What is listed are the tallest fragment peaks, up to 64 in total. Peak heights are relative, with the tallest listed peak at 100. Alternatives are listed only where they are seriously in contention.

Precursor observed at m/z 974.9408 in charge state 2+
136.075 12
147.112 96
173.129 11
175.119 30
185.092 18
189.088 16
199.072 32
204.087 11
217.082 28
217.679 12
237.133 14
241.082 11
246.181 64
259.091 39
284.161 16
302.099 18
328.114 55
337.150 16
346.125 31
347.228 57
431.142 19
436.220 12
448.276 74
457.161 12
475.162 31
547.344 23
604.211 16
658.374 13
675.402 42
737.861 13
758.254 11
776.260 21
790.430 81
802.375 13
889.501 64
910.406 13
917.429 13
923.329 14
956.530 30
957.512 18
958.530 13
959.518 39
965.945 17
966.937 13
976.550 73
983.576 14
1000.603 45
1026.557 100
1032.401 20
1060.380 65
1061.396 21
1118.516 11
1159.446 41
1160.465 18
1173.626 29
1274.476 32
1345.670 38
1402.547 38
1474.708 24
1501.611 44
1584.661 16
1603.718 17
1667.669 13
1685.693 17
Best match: DTEEED[Carbamidomethyl]FHVDQVTTVK
Confidence: fairly confident
Elemental formula: C82H125N21O34; Monoisotopic mass: 1947.8698 Da; Explained intensity: 74%; From protein: Alpha-1-antitrypsin (SERPINA1, P01009); Species: Homo sapiens; Neutral mass: 1947.867 Da
Fragment matches: 147.11 (y1), 189.09 (a2), 199.07 (b2-H2O), 217.08 (b2), 237.13 (int(HV)), 241.08 (int(EE-H2O)), 246.18 (y2), 259.09 (int(EE)), 302.10 (int(ED[Carbamidomethyl])), 328.11 (b3-H2O), 346.13 (b3), 347.23 (y3), 431.14 (int(EED[Carbamidomethyl])), 448.28 (y4), 457.16 (b4-H2O), 475.16 (b4), 547.34 (y5), 604.21 (b5), 658.37 (y6-NH3), 675.40 (y6), 737.86 (y12²⁺), 758.25 (b6-H2O), 776.26 (b6), 790.43 (y7), 802.38 (y13²⁺), 889.50 (y8), 917.43 (y15²⁺), 923.33 (b7), 965.95 (prec-H2O²⁺), 1026.56 (y9), 1060.38 (b8), 1159.45 (b9), 1173.63 (y10), 1274.48 (b10), 1345.67 (y11), 1402.55 (b11), 1474.71 (y12), 1501.61 (b12), 1584.66 (b13-H2O), 1685.69 (b14-H2O)

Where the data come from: Sample: Homo sapiens. Recorded for this sample: material: wound fluid; clinical group: fingertip amputation wound; treatment: silicone finger cap. The peptides result from digestion with trypsin. The spectra were recorded on Q Exactive HF.